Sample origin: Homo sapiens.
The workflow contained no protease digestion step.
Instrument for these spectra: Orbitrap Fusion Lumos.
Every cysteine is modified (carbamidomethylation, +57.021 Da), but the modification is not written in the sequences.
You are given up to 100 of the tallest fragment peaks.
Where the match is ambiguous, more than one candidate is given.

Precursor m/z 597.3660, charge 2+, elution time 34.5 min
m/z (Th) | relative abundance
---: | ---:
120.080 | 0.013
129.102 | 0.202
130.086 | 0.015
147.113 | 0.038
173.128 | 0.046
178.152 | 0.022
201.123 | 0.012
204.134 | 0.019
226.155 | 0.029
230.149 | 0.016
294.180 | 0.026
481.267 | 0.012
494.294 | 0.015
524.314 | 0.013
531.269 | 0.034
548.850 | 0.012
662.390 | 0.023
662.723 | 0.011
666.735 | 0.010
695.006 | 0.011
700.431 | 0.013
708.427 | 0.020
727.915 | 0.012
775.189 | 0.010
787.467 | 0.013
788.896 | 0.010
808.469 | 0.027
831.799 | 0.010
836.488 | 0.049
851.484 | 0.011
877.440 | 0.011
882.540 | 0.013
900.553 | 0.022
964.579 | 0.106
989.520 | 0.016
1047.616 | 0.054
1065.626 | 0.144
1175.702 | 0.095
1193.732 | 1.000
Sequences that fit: {"KTKQTISLFK": "confident"}
Mods: none | Elemental formula: C55H96N14O15 | Theoretical neutral mass: 1192.7180 Da | Share of listed intensity explained: 35% | Backbone bonds with an ion: 8 of 9 | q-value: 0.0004 | Protein match: E3 ubiquitin-protein ligase CBL (CBL, P22681) | Residues: 125-134 | Organism: Homo sapiens
Annotated peaks:
y1: 147.113
y2: 294.180
y4: 494.294
y6: 708.427
y7: 836.488
y8: 964.579
y9: 1065.626
b2: 230.149
b6: 700.431
b7: 787.467
b8: 900.553
b9: 1047.616
b9(2+): 524.314
y1-18: 129.102
y1-17: 130.086
b8-18: 882.540
imm F: 120.080